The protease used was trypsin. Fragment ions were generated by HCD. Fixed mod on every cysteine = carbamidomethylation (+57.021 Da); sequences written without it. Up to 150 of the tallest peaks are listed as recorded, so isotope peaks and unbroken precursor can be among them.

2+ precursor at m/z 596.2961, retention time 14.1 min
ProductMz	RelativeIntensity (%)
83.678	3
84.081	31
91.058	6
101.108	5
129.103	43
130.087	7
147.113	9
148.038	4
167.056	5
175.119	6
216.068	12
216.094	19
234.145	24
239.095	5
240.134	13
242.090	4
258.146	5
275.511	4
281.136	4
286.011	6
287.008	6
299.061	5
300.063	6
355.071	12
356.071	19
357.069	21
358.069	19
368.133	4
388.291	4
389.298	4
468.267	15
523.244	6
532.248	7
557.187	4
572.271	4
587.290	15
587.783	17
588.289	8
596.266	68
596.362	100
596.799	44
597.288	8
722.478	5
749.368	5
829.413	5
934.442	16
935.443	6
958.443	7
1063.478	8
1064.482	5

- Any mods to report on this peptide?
  No.

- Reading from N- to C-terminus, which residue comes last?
  Lysine (K).

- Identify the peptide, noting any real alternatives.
  KEGQEKEESK
How sure: 0.99
Alternatives: none

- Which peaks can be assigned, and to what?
  84.081 is imm. K-17, 101.108 is a1, 129.103 is y1-18, 130.087 is y1-17, 147.113 is y1, 234.145 is y2, 240.134 is b2-18, 258.146 is b2, 523.244 is b9^2+, 532.248 is y9^2+, 572.271 is b5, 587.290 is prec-18^2+, 587.783 is prec-17^2+, 588.289 is prec-17^2+ 13C, 749.368 is y6, 829.413 is b7, 934.442 is y8, 935.443 is y8 13C, 958.443 is b8, 1063.478 is y9, 1064.482 is y9 13C

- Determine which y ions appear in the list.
  y1, y2, y6, y8 and y9.